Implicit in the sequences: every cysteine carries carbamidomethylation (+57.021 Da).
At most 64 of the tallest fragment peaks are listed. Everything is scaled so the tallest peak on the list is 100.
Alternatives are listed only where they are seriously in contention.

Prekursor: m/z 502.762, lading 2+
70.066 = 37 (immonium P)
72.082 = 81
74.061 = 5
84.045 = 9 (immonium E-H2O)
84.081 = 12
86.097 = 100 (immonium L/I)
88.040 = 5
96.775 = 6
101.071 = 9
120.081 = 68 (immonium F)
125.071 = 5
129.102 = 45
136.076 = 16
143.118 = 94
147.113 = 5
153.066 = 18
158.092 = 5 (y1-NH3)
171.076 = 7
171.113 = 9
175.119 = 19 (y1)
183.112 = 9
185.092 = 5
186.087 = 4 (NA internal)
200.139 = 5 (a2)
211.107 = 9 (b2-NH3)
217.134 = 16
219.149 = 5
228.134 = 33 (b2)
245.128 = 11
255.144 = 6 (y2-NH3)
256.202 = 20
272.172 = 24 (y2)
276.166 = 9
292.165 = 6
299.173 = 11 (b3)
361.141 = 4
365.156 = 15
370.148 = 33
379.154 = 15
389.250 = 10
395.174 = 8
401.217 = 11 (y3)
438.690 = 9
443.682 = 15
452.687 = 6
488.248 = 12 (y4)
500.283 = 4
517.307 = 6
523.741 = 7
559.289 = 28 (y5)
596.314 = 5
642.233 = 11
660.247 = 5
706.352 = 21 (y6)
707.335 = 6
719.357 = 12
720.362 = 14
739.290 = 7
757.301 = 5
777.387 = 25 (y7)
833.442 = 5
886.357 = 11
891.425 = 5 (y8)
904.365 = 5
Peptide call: LNAFASEPR (confident, 99%)
Mods: none
Elemental formula: C44H69N13O14
Calculated mass: 1003.5087 Da
Intensity explained: 41%
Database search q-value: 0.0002
Observed mass: 1003.509 Da
Order not shown by the fragments: none

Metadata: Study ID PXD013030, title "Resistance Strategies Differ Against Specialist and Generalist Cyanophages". Sample conditions: organism: Synechococcus; treatment: cyanophage infection. The protease used was trypsin. MS2 spectra: HCD, acquired on Q Exactive.